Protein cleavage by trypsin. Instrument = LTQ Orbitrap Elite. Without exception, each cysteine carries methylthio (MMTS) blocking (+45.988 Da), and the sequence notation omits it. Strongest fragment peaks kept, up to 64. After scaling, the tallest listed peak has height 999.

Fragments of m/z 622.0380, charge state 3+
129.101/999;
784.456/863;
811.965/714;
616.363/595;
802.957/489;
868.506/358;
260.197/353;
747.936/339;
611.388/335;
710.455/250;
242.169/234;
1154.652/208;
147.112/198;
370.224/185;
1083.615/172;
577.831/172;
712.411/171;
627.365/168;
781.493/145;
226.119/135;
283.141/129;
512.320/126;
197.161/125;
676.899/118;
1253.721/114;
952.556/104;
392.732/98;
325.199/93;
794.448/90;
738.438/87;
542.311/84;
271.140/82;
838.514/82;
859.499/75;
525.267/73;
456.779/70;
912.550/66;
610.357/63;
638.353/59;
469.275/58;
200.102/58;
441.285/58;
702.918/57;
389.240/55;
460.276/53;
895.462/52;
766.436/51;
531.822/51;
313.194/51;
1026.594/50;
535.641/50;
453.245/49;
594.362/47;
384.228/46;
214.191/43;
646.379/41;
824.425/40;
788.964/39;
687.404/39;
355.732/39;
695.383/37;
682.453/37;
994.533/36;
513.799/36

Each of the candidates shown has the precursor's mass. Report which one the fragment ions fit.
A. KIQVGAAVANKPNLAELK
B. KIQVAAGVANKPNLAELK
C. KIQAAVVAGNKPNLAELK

The answer is C, KIQAAVVAGNKPNLAELK. How many b and y ions does each candidate match? 21 for A, 24 for B and 35 for C.

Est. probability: 99%
Peak assignments: 129.101 y1-H2O | 784.456 y7 | 811.965 y16^2 | 616.363 precursor-NH3^3 | 802.957 b16^2 | 868.506 y17^2 | 260.197 y2 | 747.936 y15^2 | 611.388 b6 | 710.455 b7 | 1154.652 y11 | 147.112 y1 | 1083.615 y10 | 577.831 y11^2 | 712.411 y14^2 | 627.365 y12^2 | 781.493 b8 | 512.320 b5 | 676.899 y13^2 | 1253.721 y12 | 952.556 b10 | 392.732 y7^2 | 794.448 b16-NH3^2 | 738.438 b15^2 | 542.311 y10^2 | 271.140 int(QAA) | 838.514 b9 | 859.499 b17^2 | 525.267 int(PNLAE) | 456.779 y8^2 | 912.550 y8 | 638.353 int(PNLAEL) | 200.102 int(QA) | 441.285 b4 | 702.918 b14^2 | 389.240 y3 | 460.276 y4 | 531.822 b11-H2O^2 | 1026.594 y9 | 594.362 b6-NH3 | 214.191 a2 | 646.379 b13^2 | 687.404 y6 | 355.732 b7^2 | 513.799 y9^2